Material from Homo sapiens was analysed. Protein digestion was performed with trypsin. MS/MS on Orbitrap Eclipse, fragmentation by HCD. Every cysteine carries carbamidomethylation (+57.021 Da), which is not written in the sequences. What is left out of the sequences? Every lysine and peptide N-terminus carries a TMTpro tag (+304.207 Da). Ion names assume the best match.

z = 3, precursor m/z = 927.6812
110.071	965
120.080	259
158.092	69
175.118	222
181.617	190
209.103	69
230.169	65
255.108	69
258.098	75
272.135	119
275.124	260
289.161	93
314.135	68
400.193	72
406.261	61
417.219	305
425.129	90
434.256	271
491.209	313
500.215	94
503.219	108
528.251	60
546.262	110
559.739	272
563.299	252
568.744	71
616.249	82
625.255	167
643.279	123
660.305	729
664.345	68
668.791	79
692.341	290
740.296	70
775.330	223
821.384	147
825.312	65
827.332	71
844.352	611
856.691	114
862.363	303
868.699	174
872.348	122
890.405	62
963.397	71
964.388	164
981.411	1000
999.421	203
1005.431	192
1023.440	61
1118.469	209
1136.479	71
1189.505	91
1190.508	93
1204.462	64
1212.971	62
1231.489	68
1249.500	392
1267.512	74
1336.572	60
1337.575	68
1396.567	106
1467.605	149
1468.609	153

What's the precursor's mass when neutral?
Mass (neutral) 2780.022 Da, computed as (m/z − 1.00728) × 3.

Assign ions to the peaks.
{"immonium H": 110.071, "immonium F": 120.080, "y1-NH3": 158.092, "y1": 175.118, "int(AH)": 209.103, "y2-NH3": 272.135, "int(HH)": 275.124, "y2": 289.161, "y3-NH3": 400.193, "a1": 406.261, "y3": 417.219, "b1": 434.256, "y8-H3PO4++": 491.209, "y4-H2O": 528.251, "y4": 546.262, "y9-H3PO4++": 559.739, "b2": 563.299, "y5-NH3": 643.279, "y5": 660.305, "a3": 664.345, "y11-H3PO4++": 668.791, "b3": 692.341, "y6": 775.330, "b4": 821.384, "y7-H3PO4": 844.352, "b5-H3PO4": 890.405, "y8-H3PO4": 981.411, "b6-H3PO4": 1005.431, "y9-H3PO4": 1118.469, "y10-H3PO4": 1189.505, "y10-H3PO4 isotope": 1190.508, "b8-H3PO4": 1249.500, "y11-H3PO4": 1336.572, "y11-H3PO4 isotope": 1337.575, "b9-H3PO4": 1396.567, "b10-H3PO4": 1467.605, "b10-H3PO4 isotope": 1468.609}

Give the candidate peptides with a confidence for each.
EEEES[Phospho]DEDFAHHS[Phospho]DNEQNR 0.99